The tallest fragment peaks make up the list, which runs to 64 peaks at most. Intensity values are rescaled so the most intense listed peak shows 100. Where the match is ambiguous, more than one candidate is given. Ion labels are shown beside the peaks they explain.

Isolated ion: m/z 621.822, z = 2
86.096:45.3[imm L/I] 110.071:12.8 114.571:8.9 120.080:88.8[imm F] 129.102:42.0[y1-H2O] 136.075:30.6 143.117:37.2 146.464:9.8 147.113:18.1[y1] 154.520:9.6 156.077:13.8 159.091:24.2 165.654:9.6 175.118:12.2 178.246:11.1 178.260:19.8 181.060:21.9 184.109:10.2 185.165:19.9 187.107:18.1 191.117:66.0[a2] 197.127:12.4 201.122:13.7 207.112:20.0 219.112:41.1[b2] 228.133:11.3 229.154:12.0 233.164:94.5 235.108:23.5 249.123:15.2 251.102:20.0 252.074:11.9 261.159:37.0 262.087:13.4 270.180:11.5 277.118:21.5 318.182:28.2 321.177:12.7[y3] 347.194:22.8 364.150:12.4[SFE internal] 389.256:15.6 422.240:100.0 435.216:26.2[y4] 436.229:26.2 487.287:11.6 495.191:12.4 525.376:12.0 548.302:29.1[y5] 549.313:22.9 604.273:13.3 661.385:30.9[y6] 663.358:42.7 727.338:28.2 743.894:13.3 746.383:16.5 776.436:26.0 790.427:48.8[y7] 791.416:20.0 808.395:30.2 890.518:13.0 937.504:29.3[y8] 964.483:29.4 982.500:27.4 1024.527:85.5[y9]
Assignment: AFSFELLNSSK
Reliability: 0.99
Lower-ranked matches: none
PTMs: none | Formula: C57H87N13O18 | Matched intensity: 34% | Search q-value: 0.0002 | Neutral mass: 1241.629 Da

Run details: Proteins were subjected to digestion with trypsin. Fragmentation technique: HCD.